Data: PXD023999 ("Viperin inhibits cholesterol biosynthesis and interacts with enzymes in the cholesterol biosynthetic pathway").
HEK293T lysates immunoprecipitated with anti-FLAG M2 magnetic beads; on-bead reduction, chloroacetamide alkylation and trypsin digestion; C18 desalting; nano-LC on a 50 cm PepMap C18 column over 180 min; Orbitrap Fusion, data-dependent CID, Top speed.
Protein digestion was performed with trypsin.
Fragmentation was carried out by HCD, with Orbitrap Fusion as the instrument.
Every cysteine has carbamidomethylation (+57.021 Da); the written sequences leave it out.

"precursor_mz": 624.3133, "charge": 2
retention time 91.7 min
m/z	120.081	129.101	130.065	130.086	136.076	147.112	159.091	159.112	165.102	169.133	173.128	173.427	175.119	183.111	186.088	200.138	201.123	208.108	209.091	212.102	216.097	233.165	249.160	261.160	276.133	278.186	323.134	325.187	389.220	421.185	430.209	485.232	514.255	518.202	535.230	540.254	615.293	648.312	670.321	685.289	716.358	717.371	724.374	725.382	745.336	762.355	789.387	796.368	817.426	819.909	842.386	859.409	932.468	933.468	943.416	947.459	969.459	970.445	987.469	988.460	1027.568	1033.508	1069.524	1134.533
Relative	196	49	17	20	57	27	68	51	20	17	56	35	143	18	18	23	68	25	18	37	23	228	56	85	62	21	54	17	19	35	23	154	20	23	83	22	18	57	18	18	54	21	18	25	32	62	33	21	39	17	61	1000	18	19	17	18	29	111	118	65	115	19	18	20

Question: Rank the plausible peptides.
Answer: LFQPNLNMDR
Certainty: 0.99
Also possible: n/a

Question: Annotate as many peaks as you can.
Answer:
- 175.12: y1
- 421.19: y3
- 535.23: y4
- 648.31: y5
- 762.36: y6
- 859.41: y7
- 430.21: y7^2
- 987.47: y8
- 1134.53: y9
- 261.16: b2
- 389.22: b3
- 518.20: y4-17
- 745.34: y6-17
- 842.39: y7-17
- 969.46: y8-18
- 970.45: y8-17
- 485.23: y8-18^2
- 233.17: a2
- 212.10: PN internal
- 276.13: FQ internal
- 325.19: PNL internal
- 120.08: immonium F

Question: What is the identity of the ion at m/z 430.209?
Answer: Assignment for m/z 430.209: y7^2, i.e. the last 7 residues (PNLNMDR), charge 2+.

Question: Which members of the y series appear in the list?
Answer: y1, y3, y4, y5, y6, y7, y8 and y9.

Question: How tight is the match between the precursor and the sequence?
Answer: The calculated m/z equals 624.3137; accordingly, the error equals -0.6 ppm.

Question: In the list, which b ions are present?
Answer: b2 and b3.